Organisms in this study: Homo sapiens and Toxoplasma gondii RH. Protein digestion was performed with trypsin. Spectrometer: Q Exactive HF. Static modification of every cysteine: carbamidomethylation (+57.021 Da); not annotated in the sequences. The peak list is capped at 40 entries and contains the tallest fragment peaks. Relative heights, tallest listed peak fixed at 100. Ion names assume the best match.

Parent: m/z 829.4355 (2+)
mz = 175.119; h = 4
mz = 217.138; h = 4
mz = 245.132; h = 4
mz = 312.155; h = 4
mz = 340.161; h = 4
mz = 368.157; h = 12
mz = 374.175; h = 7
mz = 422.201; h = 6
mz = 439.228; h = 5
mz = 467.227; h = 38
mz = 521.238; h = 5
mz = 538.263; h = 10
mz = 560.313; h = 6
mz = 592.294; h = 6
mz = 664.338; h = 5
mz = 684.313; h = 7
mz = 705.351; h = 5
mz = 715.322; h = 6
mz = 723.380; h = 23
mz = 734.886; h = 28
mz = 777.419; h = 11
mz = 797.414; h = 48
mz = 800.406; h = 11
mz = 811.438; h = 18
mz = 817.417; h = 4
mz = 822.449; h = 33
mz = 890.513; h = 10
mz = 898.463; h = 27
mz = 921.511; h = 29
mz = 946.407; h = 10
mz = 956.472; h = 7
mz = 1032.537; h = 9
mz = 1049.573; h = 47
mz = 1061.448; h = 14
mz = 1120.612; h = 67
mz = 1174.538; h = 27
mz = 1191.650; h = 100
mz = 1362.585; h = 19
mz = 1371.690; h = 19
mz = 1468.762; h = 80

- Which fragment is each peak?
  175.119 y1
340.161 a4
368.157 b4
439.228 a5
467.227 b5
521.238 b6-NH3
538.263 b6
560.313 y5
723.380 y6
822.449 y7
921.511 y8
1049.573 y9
1120.612 y10
1191.650 y11

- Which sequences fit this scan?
  [Gln->pyro-Glu]-QAANVAAQVVYANSLR
P(correct): 0.99

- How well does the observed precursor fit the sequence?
  Against the calculated m/z of 829.4365, the error is -1.2 ppm.

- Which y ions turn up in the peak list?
  y1, y5, y6, y7, y8, y9, y10 and y11.

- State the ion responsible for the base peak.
  Ion y11 is the peak at m/z 1191.650: the last 11 residues (AAQVVYANSLR), charge 1+.